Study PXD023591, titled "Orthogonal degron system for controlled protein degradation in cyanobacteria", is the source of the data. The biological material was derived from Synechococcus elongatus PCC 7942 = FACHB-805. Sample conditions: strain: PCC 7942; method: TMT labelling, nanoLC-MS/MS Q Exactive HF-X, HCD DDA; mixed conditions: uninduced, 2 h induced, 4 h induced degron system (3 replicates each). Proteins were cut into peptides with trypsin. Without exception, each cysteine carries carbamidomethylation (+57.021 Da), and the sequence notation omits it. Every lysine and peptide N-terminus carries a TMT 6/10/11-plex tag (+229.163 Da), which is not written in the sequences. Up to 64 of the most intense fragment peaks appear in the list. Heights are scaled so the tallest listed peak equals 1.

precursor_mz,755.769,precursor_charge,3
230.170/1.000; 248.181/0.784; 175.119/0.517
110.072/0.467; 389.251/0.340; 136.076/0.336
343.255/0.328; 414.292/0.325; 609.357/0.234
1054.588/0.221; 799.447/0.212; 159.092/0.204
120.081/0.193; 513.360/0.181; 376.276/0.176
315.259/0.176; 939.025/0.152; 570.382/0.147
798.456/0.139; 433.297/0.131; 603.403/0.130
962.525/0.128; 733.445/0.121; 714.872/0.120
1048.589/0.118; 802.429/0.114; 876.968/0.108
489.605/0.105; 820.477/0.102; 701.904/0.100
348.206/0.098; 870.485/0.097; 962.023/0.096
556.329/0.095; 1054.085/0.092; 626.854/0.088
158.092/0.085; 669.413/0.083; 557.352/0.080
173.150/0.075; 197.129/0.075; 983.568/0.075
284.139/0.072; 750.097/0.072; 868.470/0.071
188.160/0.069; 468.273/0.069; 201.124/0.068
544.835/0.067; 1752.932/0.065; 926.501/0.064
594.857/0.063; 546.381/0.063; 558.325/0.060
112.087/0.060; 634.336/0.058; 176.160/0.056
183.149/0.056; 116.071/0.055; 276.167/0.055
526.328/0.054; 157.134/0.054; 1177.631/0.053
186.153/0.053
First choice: LAVGYSLDELKNDITR [0.99]
Matched intensity: 50%; Backbone bonds with an ion: 11 of 15; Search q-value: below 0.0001; Protein match: Carbamoyl phosphate synthase large chain (carB, Q31QC6); Residues: 327-342
Fragment annotation:
230.170/1.000 cleaved tag; 248.181/0.784 ?; 175.119/0.517 y1
110.072/0.467 ?; 389.251/0.340 y3; 136.076/0.336 imm Y
343.255/0.328 b1; 414.292/0.325 b2; 609.357/0.234 y8++
1054.588/0.221 ?; 799.447/0.212 ?; 159.092/0.204 ?
120.081/0.193 ?; 513.360/0.181 b3; 376.276/0.176 ?
315.259/0.176 a1; 939.025/0.152 b13++; 570.382/0.147 b4
798.456/0.139 ?; 433.297/0.131 ?; 603.403/0.130 ?
962.525/0.128 y15++ M+1; 733.445/0.121 b5; 714.872/0.120 ?
1048.589/0.118 b8; 802.429/0.114 ?; 876.968/0.108 y13++
489.605/0.105 ?; 820.477/0.102 b6; 701.904/0.100 ?
348.206/0.098 ?; 870.485/0.097 ?; 962.023/0.096 y15++
556.329/0.095 ?; 1054.085/0.092 ?; 626.854/0.088 ?
158.092/0.085 y1-NH3; 669.413/0.083 ?; 557.352/0.080 ?
173.150/0.075 ?; 197.129/0.075 ?; 983.568/0.075 ?
284.139/0.072 ?; 750.097/0.072 precursor-NH3+++; 868.470/0.071 ?
188.160/0.069 ?; 468.273/0.069 ?; 201.124/0.068 ?
544.835/0.067 y7++; 1752.932/0.065 y13; 926.501/0.064 y14++
594.857/0.063 ?; 546.381/0.063 ?; 558.325/0.060 ?
112.087/0.060 imm R-NH3; 634.336/0.058 ?; 176.160/0.056 ?
183.149/0.056 ?; 116.071/0.055 ?; 276.167/0.055 y2
526.328/0.054 ?; 157.134/0.054 ?; 1177.631/0.053 b9
186.153/0.053 ?